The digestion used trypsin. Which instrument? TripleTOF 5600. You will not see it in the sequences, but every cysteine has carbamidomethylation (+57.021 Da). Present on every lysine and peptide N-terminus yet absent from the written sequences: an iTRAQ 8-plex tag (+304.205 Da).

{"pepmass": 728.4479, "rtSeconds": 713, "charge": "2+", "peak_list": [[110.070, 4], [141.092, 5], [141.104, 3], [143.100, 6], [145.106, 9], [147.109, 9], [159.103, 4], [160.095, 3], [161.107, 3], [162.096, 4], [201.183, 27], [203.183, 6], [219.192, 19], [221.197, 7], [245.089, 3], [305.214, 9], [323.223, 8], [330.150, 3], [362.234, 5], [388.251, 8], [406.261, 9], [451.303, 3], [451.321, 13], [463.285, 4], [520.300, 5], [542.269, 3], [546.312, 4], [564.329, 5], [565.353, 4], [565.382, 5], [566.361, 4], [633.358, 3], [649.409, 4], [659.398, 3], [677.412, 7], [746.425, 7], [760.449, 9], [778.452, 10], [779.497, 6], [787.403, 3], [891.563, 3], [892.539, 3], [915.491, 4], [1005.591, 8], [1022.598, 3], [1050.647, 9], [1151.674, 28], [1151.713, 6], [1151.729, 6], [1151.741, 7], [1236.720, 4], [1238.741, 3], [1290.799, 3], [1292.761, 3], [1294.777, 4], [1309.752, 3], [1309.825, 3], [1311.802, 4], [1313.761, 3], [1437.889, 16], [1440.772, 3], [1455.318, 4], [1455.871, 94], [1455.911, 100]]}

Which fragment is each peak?
y_1	451.321
y_2	565.353
y_4	779.497
y_7	1050.647
b_1	406.261
b_2	463.285
b_3	564.329
b_4	677.412
b_5	778.452
b_6	891.563
b_7	1005.591
b_3-H2O	546.312
b_4-H2O	659.398
b_5-H2O	760.449
p	1455.911
tag ion	305.214

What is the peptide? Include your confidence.
- TGTLTLNK | 99%